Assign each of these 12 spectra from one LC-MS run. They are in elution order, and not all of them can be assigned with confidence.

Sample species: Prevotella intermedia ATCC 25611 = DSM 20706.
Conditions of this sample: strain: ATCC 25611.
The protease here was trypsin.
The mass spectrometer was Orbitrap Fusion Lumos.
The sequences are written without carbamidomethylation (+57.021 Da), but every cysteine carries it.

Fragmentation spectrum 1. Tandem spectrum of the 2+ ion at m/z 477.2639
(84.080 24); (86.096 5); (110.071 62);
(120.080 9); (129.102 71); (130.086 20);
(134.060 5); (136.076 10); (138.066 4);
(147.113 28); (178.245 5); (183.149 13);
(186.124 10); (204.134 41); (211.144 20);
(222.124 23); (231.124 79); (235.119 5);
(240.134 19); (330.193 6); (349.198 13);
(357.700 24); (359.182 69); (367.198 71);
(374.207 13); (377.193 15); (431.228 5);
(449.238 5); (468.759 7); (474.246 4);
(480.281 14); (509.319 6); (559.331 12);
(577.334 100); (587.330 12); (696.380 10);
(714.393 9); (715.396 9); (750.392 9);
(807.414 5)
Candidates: {"[-18.0106]-EKHPIYGK": "70%"}
Precursor neutral mass: 952.513 Da
Ion assignments: 84.08 imm K-NH3, 86.10 imm L/I, 110.07 imm H, 129.10 y1-H2O+, 130.09 y1-NH3+, 136.08 imm Y, 147.11 y1+, 183.15 int. PI-CO, 186.12 y2-H2O+, 204.13 y2+, 211.14 int. PI, 222.12 b2-H2O+, 235.12 int. HP, 240.13 b2+, 349.20 a3+, 357.70 y6++, 359.18 b3-H2O+, 367.20 y3+, 374.21 int. PIY, 377.19 b3+, 431.23 int. PIYG, 474.25 b4+, 480.28 y4+, 559.33 a5+, 577.33 y5+, 587.33 b5+, 714.39 y6+, 750.39 b6+, 807.41 b7+

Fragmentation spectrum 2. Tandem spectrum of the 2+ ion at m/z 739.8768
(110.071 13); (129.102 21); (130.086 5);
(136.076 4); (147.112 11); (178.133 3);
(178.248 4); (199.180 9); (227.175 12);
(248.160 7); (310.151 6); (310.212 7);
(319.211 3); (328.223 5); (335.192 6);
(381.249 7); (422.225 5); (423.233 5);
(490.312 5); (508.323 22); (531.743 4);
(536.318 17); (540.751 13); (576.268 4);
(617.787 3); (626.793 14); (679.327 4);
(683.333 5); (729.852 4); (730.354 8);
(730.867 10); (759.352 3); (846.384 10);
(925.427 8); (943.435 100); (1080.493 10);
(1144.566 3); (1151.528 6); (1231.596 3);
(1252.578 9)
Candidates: {"LLTAHPSSSYSSTK": "75%"}
Precursor neutral mass: 1477.739 Da
Ion assignments: 110.07 imm H, 129.10 y1-H2O+, 130.09 y1-NH3+, 136.08 imm Y, 147.11 y1+, 199.18 a2+, 227.18 b2+, 248.16 y2+, 310.15 int. TAH, 310.21 b3-H2O+, 328.22 b3+, 335.19 y3+, 381.25 b4-H2O+, 422.23 y4+, 423.23 int. LTAH, 508.32 a5+, 531.74 y10-H2O++, 536.32 b5+, 540.75 y10++, 576.27 y11++, 617.79 y12-H2O++, 626.79 y12++, 683.33 y13++, 730.87 p-H2O++, 759.35 y7+, 846.38 y8+, 925.43 y9-H2O+, 943.44 y9+, 1080.49 y10+, 1144.57 b11+, 1151.53 y11+, 1231.60 b12+, 1252.58 y12+

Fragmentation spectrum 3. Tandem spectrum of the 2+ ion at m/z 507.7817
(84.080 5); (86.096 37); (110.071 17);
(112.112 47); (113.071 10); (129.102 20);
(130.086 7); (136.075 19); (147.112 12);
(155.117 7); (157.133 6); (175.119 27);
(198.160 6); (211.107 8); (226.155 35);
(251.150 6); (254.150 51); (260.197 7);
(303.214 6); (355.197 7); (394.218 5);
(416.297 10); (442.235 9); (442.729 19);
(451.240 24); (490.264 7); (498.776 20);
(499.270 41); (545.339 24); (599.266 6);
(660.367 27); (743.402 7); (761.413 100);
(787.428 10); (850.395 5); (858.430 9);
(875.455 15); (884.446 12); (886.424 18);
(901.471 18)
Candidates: none found
Precursor neutral mass: 1013.549 Da

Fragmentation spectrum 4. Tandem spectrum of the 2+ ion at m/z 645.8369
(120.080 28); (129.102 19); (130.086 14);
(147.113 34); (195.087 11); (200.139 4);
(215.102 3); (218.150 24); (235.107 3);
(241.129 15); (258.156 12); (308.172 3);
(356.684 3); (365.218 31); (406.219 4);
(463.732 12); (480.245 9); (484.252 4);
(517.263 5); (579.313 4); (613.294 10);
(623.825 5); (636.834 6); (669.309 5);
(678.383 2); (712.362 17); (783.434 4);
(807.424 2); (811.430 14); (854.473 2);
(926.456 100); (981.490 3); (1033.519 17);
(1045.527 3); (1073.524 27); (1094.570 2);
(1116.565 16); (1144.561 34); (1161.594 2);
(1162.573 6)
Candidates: no reliable match
Precursor neutral mass: 1289.659 Da

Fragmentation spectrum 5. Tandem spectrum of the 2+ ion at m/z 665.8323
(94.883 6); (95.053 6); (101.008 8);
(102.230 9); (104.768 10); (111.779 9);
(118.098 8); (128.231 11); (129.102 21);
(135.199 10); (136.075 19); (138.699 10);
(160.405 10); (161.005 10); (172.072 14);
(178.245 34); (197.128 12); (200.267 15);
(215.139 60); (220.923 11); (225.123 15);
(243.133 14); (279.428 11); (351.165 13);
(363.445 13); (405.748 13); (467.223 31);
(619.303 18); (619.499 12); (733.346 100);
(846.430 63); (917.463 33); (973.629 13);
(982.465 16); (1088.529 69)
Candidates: no reliable match
Precursor neutral mass: 1329.650 Da

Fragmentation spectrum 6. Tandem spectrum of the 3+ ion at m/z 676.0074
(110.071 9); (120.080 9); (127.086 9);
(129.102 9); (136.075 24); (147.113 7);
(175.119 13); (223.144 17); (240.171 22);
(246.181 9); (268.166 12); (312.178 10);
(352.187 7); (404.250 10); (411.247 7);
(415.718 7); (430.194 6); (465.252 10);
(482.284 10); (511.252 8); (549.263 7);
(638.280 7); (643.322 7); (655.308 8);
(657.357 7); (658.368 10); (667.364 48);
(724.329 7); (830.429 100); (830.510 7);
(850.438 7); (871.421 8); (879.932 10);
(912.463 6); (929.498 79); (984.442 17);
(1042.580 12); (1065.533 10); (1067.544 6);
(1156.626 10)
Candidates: {"[+26.0157]-QLTNDGSQNIVYGQAVHR": "90%"}
Monoisotopic mass: 2025.0028 Da | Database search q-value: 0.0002 | Precursor neutral mass: 2025.000 Da | Order not fixed by the main ion series: Q1-L2, T3-G6, S7-Q8, G13-Q14
Ion assignments: 110.07 imm H, 127.09 a1+, 136.08 imm Y, 175.12 y1+, 240.17 a2+, 268.17 b2+, 312.18 y2+, 352.19 b3-NH3+, 411.25 y3+, 415.72 y7++, 465.25 y8++, 482.28 y4+, 638.28 b6-NH3+, 655.31 b6+, 667.36 y6+, 724.33 b7-H2O+, 830.43 y7+, 871.42 y16-NH3++, 879.93 y16++, 912.46 y8-NH3+, 929.50 y8+, 984.44 b9+, 1042.58 y9+, 1156.63 y10+

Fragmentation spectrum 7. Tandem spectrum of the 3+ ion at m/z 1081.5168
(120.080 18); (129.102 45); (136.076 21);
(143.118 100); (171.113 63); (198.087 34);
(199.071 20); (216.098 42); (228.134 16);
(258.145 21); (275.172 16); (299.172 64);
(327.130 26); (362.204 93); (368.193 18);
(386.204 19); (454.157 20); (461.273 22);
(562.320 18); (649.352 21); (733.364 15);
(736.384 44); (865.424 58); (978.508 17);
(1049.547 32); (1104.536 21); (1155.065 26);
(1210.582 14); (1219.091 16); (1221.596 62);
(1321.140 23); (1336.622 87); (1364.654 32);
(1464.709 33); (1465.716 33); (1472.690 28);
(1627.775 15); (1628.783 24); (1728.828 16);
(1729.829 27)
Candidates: {"AVQSESGFQTTYTLTYKNGD[+14.0157]ATESSTVSQK": "50%", "AVQSESGFQTTYTLTYKNGDATE[+14.0157]SSTVSQK": "30%", "AVQSESGFQTTYTLTYK[+14.0157]NGDATESSTVSQK": "10%"}
Too few site-determining ions to place the modification firmly.
Precursor neutral mass: 3241.529 Da
Ion assignments, taking the likeliest candidate: 120.08 imm F, 129.10 y1-H2O+, 136.08 imm Y, 143.12 a2+, 171.11 b2+, 198.09 int. QS-H2O, 216.10 int. QS, 228.13 int. VQ, 258.15 y2-NH3+, 275.17 y2+, 299.17 b3+, 362.20 y3+, 368.19 b4-H2O+, 386.20 b4+, 461.27 y4+, 562.32 y5+, 649.35 y6+, 733.36 y14++, 736.38 y7+, 865.42 y8+, 1104.54 y20++, 1155.07 y21++, 1210.58 y22-NH3++, 1219.09 y22++, 1321.14 y24++, 1364.65 y25++, 1465.72 y14+, 1472.69 y27++, 1628.78 y15+, 1729.83 y16+

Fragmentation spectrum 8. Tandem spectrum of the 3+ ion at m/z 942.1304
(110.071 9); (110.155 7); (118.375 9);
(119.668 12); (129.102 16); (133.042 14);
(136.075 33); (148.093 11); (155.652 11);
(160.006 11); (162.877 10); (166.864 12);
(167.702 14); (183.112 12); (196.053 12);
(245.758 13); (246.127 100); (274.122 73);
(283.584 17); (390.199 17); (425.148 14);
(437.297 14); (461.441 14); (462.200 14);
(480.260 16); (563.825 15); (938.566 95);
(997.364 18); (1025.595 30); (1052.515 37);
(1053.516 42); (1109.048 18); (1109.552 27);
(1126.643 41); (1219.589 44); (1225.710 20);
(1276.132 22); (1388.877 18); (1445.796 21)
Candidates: {"CLIGYSNN[+0.9840]QEAQGYVTSPPLKLEGGK": "35%", "CLIGYSN[+0.9840]NQEAQGYVTSPPLKLEGGK": "30%", "CLIGYSNNQ[+0.9840]EAQGYVTSPPLKLEGGK": "10%", "CLIGYSNNQEAQ[+0.9840]GYVTSPPLKLEGGK": "10%"}
Too few site-determining ions to place the modification firmly.
Precursor neutral mass: 2823.369 Da
Ion assignments, taking the likeliest candidate: 129.10 y1-H2O+, 133.04 a1+, 136.08 imm Y, 246.13 a2+, 274.12 b2+, 390.20 y4+, 563.83 y11++, 938.57 y9+, 1025.60 y10+, 1109.55 y21++, 1126.64 y11+, 1219.59 y23++, 1225.71 y12+, 1276.13 y24++, 1445.80 y14+

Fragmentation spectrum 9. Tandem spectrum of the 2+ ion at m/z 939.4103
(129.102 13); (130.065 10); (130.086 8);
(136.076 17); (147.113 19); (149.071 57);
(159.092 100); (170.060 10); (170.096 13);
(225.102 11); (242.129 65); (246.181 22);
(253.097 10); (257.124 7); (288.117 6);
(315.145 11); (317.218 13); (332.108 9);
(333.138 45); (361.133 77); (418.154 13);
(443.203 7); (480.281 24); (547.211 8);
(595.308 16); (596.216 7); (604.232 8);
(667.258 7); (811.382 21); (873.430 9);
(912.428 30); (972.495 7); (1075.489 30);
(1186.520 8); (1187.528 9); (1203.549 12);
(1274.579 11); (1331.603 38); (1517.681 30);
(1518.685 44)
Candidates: {"[+43.0058]-WMWGAQYTSEDYAVK": "85%"}
Monoisotopic mass: 1876.8090 Da | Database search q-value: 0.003 | Precursor neutral mass: 1876.806 Da | Order not fixed by the main ion series: W1-M2, S9-E10
Ion assignments: 129.10 y1-H2O+, 130.09 y1-NH3+, 136.08 imm Y, 147.11 y1+, 159.09 imm W, 246.18 y2+, 257.12 int. GAQ, 315.15 int. WGA, 317.22 y3+, 332.11 int. SED, 333.14 a2+, 361.13 b2+, 443.20 int. WGAQ, 480.28 y4+, 547.21 b3+, 595.31 y5+, 604.23 b4+, 811.38 y7+, 912.43 y8+, 1075.49 y9+, 1186.52 y10-NH3+, 1187.53 y10-NH3+ isotope, 1203.55 y10+, 1274.58 y11+, 1331.60 y12+, 1517.68 y13+, 1518.69 y13+ isotope

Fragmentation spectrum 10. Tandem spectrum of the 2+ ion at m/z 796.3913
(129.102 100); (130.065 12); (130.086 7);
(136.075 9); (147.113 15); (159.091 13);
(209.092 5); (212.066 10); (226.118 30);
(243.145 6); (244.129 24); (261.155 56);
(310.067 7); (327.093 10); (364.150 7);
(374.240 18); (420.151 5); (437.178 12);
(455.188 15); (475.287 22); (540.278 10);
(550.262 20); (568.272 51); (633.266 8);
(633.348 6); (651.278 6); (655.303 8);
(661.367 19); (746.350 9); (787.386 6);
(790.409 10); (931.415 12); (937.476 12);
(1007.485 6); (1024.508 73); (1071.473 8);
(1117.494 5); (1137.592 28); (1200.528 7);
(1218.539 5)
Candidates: {"D[-18.0106]NDKISFEWTINK": "80%", "DND[-18.0106]KISFEWTINK": "5%"}
Too few site-determining ions to place the modification firmly.
Precursor neutral mass: 1590.768 Da
Ion assignments, taking the likeliest candidate: 129.10 y1-H2O+, 130.09 y1-NH3+, 147.11 y1+, 159.09 imm W, 212.07 b2+, 243.15 y2-H2O+, 244.13 y2-NH3+, 261.16 y2+, 310.07 b3-NH3+, 327.09 b3+, 364.15 int. SFE, 374.24 y3+, 437.18 b4-H2O+, 455.19 b4+, 475.29 y4+, 540.28 a5+, 550.26 b5-H2O+, 568.27 b5+, 633.35 y10++, 655.30 b6+, 661.37 y5+, 787.39 p-H2O++, 790.41 y6+, 931.42 b8+, 937.48 y7+, 1007.49 y8-NH3+, 1024.51 y8+, 1117.49 b9+, 1137.59 y9+, 1200.53 b10-H2O+, 1218.54 b10+

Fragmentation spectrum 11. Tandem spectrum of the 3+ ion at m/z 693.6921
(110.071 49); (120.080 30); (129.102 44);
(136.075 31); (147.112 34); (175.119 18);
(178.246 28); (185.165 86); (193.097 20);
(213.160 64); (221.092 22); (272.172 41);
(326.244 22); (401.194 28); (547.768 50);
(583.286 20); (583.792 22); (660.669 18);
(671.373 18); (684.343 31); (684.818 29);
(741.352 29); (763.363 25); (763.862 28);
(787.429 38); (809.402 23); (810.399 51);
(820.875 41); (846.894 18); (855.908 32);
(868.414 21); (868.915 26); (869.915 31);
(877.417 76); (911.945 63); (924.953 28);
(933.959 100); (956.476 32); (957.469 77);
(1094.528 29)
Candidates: {"VLLLDNEGTVTVGAPTVSGAK and a calcium ion in place of two protons (+37.947 Da), position not fixed by the fragments": "40%"}
Precursor neutral mass: 2078.054 Da
Ion assignments: 129.10 y1-H2O+, 147.11 y1+, 185.17 a2+, 213.16 b2+, 326.24 b3+, 660.67 y20+++, 763.36 y16++, 763.86 y16++ isotope, 787.43 y9+, 820.88 y17++, 868.41 y18-H2O++, 868.92 y18-H2O++ isotope, 877.42 y18++, 924.95 y19-H2O++, 933.96 y19++

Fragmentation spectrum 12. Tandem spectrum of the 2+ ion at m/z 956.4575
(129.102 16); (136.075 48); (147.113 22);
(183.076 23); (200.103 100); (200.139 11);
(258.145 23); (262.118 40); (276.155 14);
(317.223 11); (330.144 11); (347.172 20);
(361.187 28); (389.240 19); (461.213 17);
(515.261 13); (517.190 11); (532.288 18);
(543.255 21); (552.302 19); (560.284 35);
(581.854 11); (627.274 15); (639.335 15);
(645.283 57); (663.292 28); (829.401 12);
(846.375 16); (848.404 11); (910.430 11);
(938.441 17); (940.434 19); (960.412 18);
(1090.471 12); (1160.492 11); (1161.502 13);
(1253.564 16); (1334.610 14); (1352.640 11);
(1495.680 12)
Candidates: unidentified
Precursor neutral mass: 1910.900 Da